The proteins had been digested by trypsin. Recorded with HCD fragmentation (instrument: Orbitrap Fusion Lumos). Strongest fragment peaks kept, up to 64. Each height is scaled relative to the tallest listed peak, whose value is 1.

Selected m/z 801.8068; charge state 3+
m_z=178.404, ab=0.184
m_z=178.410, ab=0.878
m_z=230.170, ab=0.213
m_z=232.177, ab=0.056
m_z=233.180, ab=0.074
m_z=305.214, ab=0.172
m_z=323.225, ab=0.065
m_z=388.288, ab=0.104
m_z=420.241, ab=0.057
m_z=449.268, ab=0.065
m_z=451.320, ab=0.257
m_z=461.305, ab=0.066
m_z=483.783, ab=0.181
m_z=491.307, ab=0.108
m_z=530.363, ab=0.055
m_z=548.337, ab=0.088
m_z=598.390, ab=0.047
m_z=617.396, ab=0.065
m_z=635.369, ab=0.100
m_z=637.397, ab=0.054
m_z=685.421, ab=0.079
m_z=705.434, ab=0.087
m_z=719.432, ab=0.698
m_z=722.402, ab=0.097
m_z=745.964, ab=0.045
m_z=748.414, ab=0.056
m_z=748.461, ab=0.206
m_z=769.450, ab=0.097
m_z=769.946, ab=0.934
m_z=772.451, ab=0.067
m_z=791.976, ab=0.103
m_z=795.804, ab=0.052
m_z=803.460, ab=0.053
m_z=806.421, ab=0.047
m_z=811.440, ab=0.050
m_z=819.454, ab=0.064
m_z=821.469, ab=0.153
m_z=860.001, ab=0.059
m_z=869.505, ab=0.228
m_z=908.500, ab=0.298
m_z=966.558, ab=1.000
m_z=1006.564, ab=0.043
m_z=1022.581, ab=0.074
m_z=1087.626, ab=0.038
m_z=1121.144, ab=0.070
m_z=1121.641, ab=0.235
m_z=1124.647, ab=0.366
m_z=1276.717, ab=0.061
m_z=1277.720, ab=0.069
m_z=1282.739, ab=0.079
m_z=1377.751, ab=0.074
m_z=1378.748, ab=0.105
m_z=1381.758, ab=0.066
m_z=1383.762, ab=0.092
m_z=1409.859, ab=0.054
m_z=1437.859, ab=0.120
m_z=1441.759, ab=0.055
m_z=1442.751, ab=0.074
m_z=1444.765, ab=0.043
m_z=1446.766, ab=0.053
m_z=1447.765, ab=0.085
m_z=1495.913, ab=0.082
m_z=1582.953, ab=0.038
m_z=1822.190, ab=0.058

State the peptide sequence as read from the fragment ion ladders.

The neutral mass calculated from the precursor m/z 801.8068 and charge 3+ is 2402.399 Da.

y ions read from the C-terminal end; the starting point is water plus a proton (19.018):
y1 451.320: +432.302 = K(+304.21)
y2 598.390: +147.070 = F
y3 685.421: +87.031 = S
y4 772.451: +87.030 = S
y5 869.505: +97.054 = P
y6 966.558: +97.053 = P
y8 1495.913: +529.355 = a gap, perhaps K(+304.21) + P
y9 1582.953: +87.040 = S
Subtract the last y ion from the whole peptide (MH+): 820.45 = residues not identified by this step

From a start of one proton (1.007), the b ions read from the N-terminal end:
b2 449.268: +448.261 = a gap, perhaps G + S, after taking off the terminal +304.21
b3 548.337: +99.069 = V
b4 635.369: +87.032 = S
b5 722.402: +87.033 = S
b6 821.469: +99.067 = V
b7 908.500: +87.031 = S
b9 1437.859: +529.359 = a gap, perhaps K(+304.21) + P

Combined: {448.261}VSSVS{529.359}PPSSFK(+304.21). These steps give only the mass of each gap.

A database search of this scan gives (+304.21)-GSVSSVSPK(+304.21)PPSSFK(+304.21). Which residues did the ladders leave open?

(+304.21)-GS weighs 448.261, for the gap of 448.261.
PK(+304.21) weighs 529.355, for the gap of 529.359.
Whole peptide: calculated 2402.399 Da, measured 2402.399.

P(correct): 0.99
Fragment assignments:
451.320 → y1
598.390 → y2
685.421 → y3
772.451 → y4
869.505 → y5
966.558 → y6
483.783 → y6++
1495.913 → y8
748.461 → y8++
1582.953 → y9
791.976 → y9++
449.268 → b2
548.337 → b3
635.369 → b4
722.402 → b5
821.469 → b6
908.500 → b7
1437.859 → b9
719.432 → b9++
860.001 → b12++
803.460 → b6-H2O
1409.859 → a9
795.804 → precursor-H2O+++
530.363 → int(PK(+304.21))
617.396 → int(SPK(+304.21))
305.214 → whole tag